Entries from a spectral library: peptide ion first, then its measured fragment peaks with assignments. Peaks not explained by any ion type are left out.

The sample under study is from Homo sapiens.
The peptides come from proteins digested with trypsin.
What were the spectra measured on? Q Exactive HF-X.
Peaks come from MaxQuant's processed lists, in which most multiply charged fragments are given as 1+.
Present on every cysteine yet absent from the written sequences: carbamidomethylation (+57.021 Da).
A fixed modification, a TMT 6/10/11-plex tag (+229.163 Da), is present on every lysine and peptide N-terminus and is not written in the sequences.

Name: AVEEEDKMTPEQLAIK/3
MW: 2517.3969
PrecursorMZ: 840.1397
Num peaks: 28
230.1703 38 intact tag
273.2122 4 a1
301.2072 11 b1
355.1609 5 internal PEQ
376.2755 24 y1
400.2750 6 b2
489.3595 11 y2
529.3181 5 b3
560.3968 13 y3
673.4810 7 y4
801.5397 4 y5
902.4306 14 b6
1027.6353 18 y7
1128.6868 4 y8
1259.6862 9 b7
1362.7324 7 a8
1390.7290 14 b8
1463.7823 9 a9
1473.7664 7 b9-18
1491.7773 17 b9
1616.9816 15 y10
1717.8716 9 b11
1845.9310 14 b12
1959.0150 9 b13
2030.0532 9 b14
2143.1382 3 b15
2218.2031 3 y15
2518.4067 100 p
Confidence in the match: firm, 99%

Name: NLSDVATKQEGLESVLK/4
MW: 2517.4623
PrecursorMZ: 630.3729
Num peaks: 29
102.0548 6 E immonium
143.1179 6 internal VA-28
159.1128 9 internal SV-28
171.1127 5 internal VA
187.1077 5 internal SV
230.1702 41 intact tag
376.2757 83 y1
457.2970 8 b2
489.3598 100 y2
544.3295 4 b3
588.4283 12 y3
659.3562 57 b4
675.4604 20 y4
758.4254 23 b5
804.5034 7 y5
829.4617 11 b6
1259.7708 11 a8
1269.7570 9 b8-18
1287.7678 31 b8
1387.8311 5 a9
1415.8260 20 b9
1526.8580 4 b10-18
1544.8679 27 b10
1601.8911 47 b11
1686.9799 11 a12
1714.9727 12 b12
1844.0177 13 b13
1913.0394 19 b14-18
1931.0504 7 b14
Confidence in the match: firm, 99%

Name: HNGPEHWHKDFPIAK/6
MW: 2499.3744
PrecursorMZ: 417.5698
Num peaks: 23
110.0712 23 H immonium
120.0807 24 F immonium
159.0917 11 W immonium
184.1183 8 b1^2+
230.1702 42 intact tag
241.1396 20 b2^2+
367.2290 25 b1
376.2756 48 y1
447.3127 85 y2
473.2921 8 internal KD
538.2935 28 b3
610.3510 17 internal HKD
747.3626 5 b5-17
764.3892 11 b5
796.4305 14 internal WHKD
873.4526 12 a6
901.4471 21 b6
1564.8143 9 b9-17
1581.8444 12 b9
1679.8440 64 b10-17
1696.8702 100 b10
1815.9452 26 a11
1843.9373 8 b11
Confidence in the match: firm, 99%